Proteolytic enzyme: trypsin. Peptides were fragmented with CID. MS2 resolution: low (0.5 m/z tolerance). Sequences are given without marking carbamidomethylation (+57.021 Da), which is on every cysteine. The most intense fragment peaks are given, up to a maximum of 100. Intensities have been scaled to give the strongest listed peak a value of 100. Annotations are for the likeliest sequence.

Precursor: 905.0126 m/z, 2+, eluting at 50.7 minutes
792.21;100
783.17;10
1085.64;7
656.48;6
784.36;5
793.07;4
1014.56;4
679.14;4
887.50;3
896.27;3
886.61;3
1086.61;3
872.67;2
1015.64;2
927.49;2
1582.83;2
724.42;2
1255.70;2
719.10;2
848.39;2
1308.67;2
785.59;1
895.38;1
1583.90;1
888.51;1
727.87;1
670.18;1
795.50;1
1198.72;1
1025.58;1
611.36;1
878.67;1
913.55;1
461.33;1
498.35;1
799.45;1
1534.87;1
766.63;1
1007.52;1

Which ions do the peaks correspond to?
656.48 → y6
1014.56 → y9 +TEK
1085.64 → y10 +A
679.14 → y13++ +TGI
1582.83 → y15 +PE
792.21 → y15++
611.36 → b6
724.42 → b7 +I
795.50 → b8 +A
1025.58 → b10 +TE
1534.87 → b15
783.17 → y15-H2O++
1007.52 → b10-H2O
1015.64 → y9 isotope
1086.61 → y10 isotope
1583.90 → y15 isotope

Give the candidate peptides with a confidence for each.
{"IIPETGIATEKPQGVQK": "99%"}

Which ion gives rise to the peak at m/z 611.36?
That's b6 at m/z 611.36, in other words the first 6 residues (IIPETG), charge 1+.